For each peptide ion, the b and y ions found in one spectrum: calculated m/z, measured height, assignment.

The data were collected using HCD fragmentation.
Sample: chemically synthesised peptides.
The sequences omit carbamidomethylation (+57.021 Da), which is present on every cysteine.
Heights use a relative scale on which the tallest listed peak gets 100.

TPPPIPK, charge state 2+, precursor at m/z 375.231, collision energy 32
-----
m/z 147.1128 I 8 y1
m/z 199.1077 I 16 b2
m/z 227.6548 I 1 y4++
m/z 244.1656 I 44 y2
m/z 276.1812 I 18 y5++
m/z 296.1605 I 2 b3
m/z 324.7076 I 27 y6++
m/z 357.2496 I 3 y3
m/z 454.3024 I 14 y4
m/z 506.2973 I 2 b5
m/z 551.3552 I 100 y5
m/z 648.4079 I 7 y6
-----

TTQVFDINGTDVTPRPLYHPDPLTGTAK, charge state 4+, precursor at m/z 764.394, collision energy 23
-----
m/z 147.1128 I 3 y1
m/z 203.1026 I 13 b2
m/z 331.1612 I 36 b3
m/z 430.2296 I 30 b4
m/z 450.2453 I 13 y9++
m/z 577.2980 I 8 b5
m/z 621.6756 I 6 y17+++
m/z 687.4036 I 20 y7
m/z 692.3250 I 6 b6
m/z 705.3748 I 3 y13++
m/z 712.7076 I 22 y20+++
m/z 750.7220 I 36 y21+++
m/z 751.7148 I 18 b20+++
m/z 788.4166 I 18 y22+++
m/z 805.4091 I 3 b7
m/z 826.7590 I 44 y23+++
m/z 831.9517 I 10 y15++
m/z 875.7817 I 100 y24+++
m/z 882.4756 I 9 y16++
m/z 899.4833 I 16 y9
m/z 908.8046 I 38 y25+++
m/z 919.4520 I 4 b8
m/z 932.0098 I 4 y17++
m/z 946.4750 I 17 b26+++
m/z 951.4908 I 4 y26+++
m/z 989.5233 I 9 y18++
m/z 1040.0471 I 5 y19++
m/z 1068.5579 I 16 y20++
m/z 1125.5793 I 19 y21++
m/z 1127.0686 I 5 b20++
m/z 1182.1213 I 4 y22++
m/z 1239.6348 I 5 y23++
-----

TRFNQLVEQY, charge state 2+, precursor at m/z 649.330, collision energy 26
-----
m/z 182.0812 I 22 y1
m/z 258.1561 I 3 b2
m/z 310.1397 I 21 y2
m/z 324.1666 I 5 b5++
m/z 380.7086 I 15 b6++
m/z 405.2245 I 1 b3
m/z 430.2429 I 15 b7++
m/z 439.1823 I 11 y3
m/z 494.7642 I 12 b8++
m/z 519.2674 I 4 b4
m/z 538.2507 I 3 y4
m/z 558.7935 I 7 b9++
m/z 647.3260 I 20 b5
m/z 651.3348 I 2 y5
m/z 760.4100 I 42 b6
m/z 779.3934 I 1 y6
m/z 859.4785 I 100 b7
m/z 988.5211 I 54 b8
m/z 1040.5048 I 1 y8
m/z 1116.5796 I 14 b9
-----

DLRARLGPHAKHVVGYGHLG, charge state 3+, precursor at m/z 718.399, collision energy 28
-----
m/z 229.1183 I 18 b2
m/z 326.1823 I 24 y3
m/z 383.2037 I 21 y4
m/z 603.2885 I 17 y6
m/z 608.3571 I 60 b11++
m/z 686.3677 I 100 y13++
m/z 726.4208 I 29 b13++
m/z 775.9550 I 25 b14++
m/z 885.9974 I 31 b16++
m/z 914.5081 I 47 b17++
-----

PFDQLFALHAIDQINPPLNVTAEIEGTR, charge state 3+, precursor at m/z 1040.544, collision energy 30
-----
m/z 175.1190 I 2 y1
m/z 245.1284 I 4 b2
m/z 333.1881 I 6 y3
m/z 360.1554 I 6 b3
m/z 462.2307 I 1 y4
m/z 488.2140 I 6 b4
m/z 535.2769 I 4 b9++
m/z 570.7955 I 7 b10++
m/z 575.3148 I 4 y5
m/z 601.2980 I 6 b5
m/z 627.3375 I 3 b11++
m/z 650.3488 I 6 y12++
m/z 684.8510 I 8 b12++
m/z 698.8752 I 100 y13++
m/z 704.3574 I 3 y6
m/z 748.3665 I 3 b6
m/z 748.8802 I 15 b13++
m/z 755.8966 I 1 y14++
m/z 775.3945 I 5 y7
m/z 805.4223 I 2 b14++
m/z 819.4036 I 3 b7
m/z 862.4437 I 6 b15++
m/z 876.4421 I 17 y8
m/z 910.9702 I 1 b16++
m/z 932.4876 I 4 b8
m/z 959.4965 I 1 b17++
m/z 975.5106 I 7 y9
m/z 1069.5465 I 5 b9
m/z 1089.5535 I 11 y10
m/z 1140.5836 I 4 b10
m/z 1202.6376 I 5 y11
m/z 1253.6677 I 5 b11
m/z 1299.6903 I 19 y12
m/z 1368.6947 I 5 b12
m/z 1396.7430 I 32 y13
m/z 1496.7533 I 5 b13
m/z 1510.7860 I 8 y14
m/z 1511.7853 I 7 y27++
m/z 1609.8373 I 3 b14
m/z 1723.8802 I 6 b15
-----

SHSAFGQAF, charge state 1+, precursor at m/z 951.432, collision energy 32
-----
m/z 166.0863 I 5 y1
m/z 225.0982 I 100 b2
m/z 237.1234 I 3 y2
m/z 312.1302 I 60 b3
m/z 383.1674 I 59 b4
m/z 422.2034 I 2 y4
m/z 530.2358 I 36 b5
m/z 587.2573 I 23 b6
m/z 715.3158 I 35 b7
m/z 727.3409 I 2 y7
m/z 786.3529 I 21 b8
m/z 864.3999 I 5 y8
-----

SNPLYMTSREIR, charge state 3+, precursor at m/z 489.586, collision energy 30
-----
m/z 175.1190 I 5 y1
m/z 202.0822 I 15 b2
m/z 287.1770 I 1 y4++
m/z 288.2030 I 13 y2
m/z 299.1350 I 1 b3
m/z 330.6930 I 1 y5++
m/z 381.2169 I 3 y6++
m/z 446.7371 I 7 y7++
m/z 528.2687 I 49 y8++
m/z 584.8108 I 32 y9++
m/z 633.3372 I 100 y10++
m/z 690.3586 I 1 y11++
m/z 761.4265 I 1 y6
m/z 1055.5303 I 1 y8
-----

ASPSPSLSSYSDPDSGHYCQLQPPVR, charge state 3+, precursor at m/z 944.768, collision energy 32
-----
m/z 159.0764 I 6 b2
m/z 175.1190 I 15 y1
m/z 256.1292 I 6 b3
m/z 343.1612 I 7 b4
m/z 371.2401 I 5 y3
m/z 468.2929 I 100 y4
m/z 596.3515 I 18 y5
m/z 640.3301 I 4 b7
m/z 649.3271 I 8 y10++
m/z 709.4355 I 8 y6
m/z 721.3539 I 20 y12++
m/z 827.3937 I 67 y14++
m/z 837.4941 I 6 y7
m/z 884.9072 I 8 y15++
m/z 928.4232 I 15 y16++
m/z 997.5248 I 22 y8
m/z 1009.9549 I 6 y17++
m/z 1053.4709 I 12 y18++
m/z 1096.9869 I 22 y19++
m/z 1153.5289 I 8 y20++
m/z 1160.5881 I 22 y9
m/z 1197.0449 I 4 y21++
m/z 1245.5713 I 12 y22++
m/z 1297.6470 I 4 y10
m/z 1354.6685 I 9 y11
m/z 1441.7004 I 10 y12
m/z 1653.7802 I 14 y14
m/z 1768.8071 I 4 y15
-----

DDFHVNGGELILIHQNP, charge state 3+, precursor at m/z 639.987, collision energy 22
-----
m/z 116.0706 I 41 y1
m/z 230.1135 I 8 y2
m/z 361.2032 I 7 y6++
m/z 417.7452 I 9 y7++
m/z 474.2873 I 4 y8++
m/z 486.1963 I 15 b9++
m/z 495.2310 I 16 y4
m/z 542.7383 I 32 b10++
m/z 599.2804 I 39 b11++
m/z 608.3151 I 38 y5
m/z 614.2569 I 5 b5
m/z 655.8224 I 14 b12++
m/z 721.3992 I 53 y6
m/z 728.2998 I 4 b6
m/z 780.8939 I 10 b14++
m/z 834.4832 I 25 y7
m/z 844.9232 I 12 b15++
m/z 901.9446 I 100 b16++
m/z 901.9628 I 100 y16++
m/z 971.3854 I 42 b9
m/z 1084.4694 I 48 b10
m/z 1197.5535 I 17 b11
-----

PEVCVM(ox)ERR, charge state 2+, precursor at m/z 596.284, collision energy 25
-----
m/z 175.1190 I 29 y1
m/z 227.1026 I 14 b2
m/z 326.1711 I 9 b3
m/z 331.2201 I 67 y2
m/z 433.7022 I 5 y6++
m/z 483.2364 I 100 y7++
m/z 547.7577 I 4 y8++
m/z 585.2701 I 5 b5
m/z 706.3665 I 4 y5
m/z 732.3055 I 4 b6
m/z 861.3481 I 36 b7
m/z 1017.4492 I 13 b8
-----

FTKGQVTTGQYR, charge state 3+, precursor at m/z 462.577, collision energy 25
-----
m/z 175.1190 I 5 y1
m/z 233.6241 I 1 y3++
m/z 249.1234 I 6 b2
m/z 262.1348 I 2 y4++
m/z 281.6528 I 3 b5++
m/z 312.6586 I 10 y5++
m/z 331.1870 I 5 b6++
m/z 338.1823 I 7 y2
m/z 363.1825 I 5 y6++
m/z 377.2183 I 2 b3
m/z 381.7109 I 17 b7++
m/z 466.2408 I 13 y3
m/z 523.2623 I 65 y4
m/z 562.2984 I 25 b5
m/z 569.3042 I 9 y10++
m/z 606.3064 I 3 b11++
m/z 619.8280 I 13 y11++
m/z 624.3100 I 100 y5
m/z 661.3668 I 25 b6
m/z 725.3577 I 35 y6
m/z 762.4145 I 6 b7
m/z 824.4261 I 2 y7
m/z 1009.5061 I 2 y9
-----

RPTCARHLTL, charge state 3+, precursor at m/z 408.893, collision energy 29
-----
m/z 132.1019 I 28 y1
m/z 233.1496 I 20 y2
m/z 254.1611 I 3 b2
m/z 371.6925 I 18 b6++
m/z 440.2220 I 100 b7++
m/z 496.7640 I 46 b8++
m/z 547.2878 I 25 b9++
m/z 742.3777 I 9 b6
-----

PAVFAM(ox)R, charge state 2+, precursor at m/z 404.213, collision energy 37
-----
m/z 169.0972 I 100 b2
m/z 175.1190 I 36 y1
m/z 268.1656 I 9 b3
m/z 393.1915 I 8 y3
m/z 540.2599 I 15 y4
m/z 639.3283 I 8 y5
m/z 710.3654 I 10 y6
-----